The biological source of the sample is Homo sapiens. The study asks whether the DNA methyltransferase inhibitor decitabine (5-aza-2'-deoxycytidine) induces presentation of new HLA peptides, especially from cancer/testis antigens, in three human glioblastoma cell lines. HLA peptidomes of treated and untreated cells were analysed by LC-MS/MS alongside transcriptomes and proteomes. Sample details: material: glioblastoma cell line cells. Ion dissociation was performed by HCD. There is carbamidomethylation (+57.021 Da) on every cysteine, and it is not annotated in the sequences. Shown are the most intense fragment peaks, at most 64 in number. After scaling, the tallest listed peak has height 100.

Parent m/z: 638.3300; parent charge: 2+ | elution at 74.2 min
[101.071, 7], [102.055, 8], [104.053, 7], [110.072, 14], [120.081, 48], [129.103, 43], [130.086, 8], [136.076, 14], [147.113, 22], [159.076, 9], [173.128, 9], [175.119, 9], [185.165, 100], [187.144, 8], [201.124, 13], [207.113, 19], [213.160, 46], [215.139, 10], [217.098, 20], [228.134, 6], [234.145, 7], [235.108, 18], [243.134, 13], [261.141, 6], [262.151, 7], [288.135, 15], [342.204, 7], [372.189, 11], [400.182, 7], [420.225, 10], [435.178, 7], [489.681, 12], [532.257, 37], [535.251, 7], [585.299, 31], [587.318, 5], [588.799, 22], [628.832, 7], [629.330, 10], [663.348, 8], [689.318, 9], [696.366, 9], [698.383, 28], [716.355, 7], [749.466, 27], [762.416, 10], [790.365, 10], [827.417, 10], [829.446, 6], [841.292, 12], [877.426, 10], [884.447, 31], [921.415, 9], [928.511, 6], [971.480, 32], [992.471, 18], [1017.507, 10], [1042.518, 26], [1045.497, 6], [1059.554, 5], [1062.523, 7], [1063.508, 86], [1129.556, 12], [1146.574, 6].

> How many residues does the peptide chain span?
The peptide has 11 residues.

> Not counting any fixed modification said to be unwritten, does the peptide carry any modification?
Yes. The peptide carries the following: deamidation on N5.

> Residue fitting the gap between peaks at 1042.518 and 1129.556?
Here the gap is 87.038, a match for serine (S) with its residue mass of 87.032.

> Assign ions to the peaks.
147.113: y1 +K, 234.145: y2 +S, 420.225: y3 +W, 535.251: y4 +D, 663.348: y5 +K, 762.416: y6 +V, 992.471: y8 +DN(deam), 1063.508: y9 +A, 532.257: y9(2+), 588.799: y10(2+) +I, 213.160: b2 +VI, 1042.518: b9, 1129.556: b10 +S, 129.103: y1-H2O, 130.086: y1-NH3, 1045.497: y9-H2O, 185.165: a2, 629.330: parent-H2O(2+)

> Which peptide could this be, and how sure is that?
VIADN(deam)VKDWSK, probability 0.90

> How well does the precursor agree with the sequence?
Calc. m/z 638.3326, error -4.1 ppm.

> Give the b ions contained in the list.
b2, b9 and b10.

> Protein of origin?
Triosephosphate isomerase (TPI1, P60174), residues 150 to 160.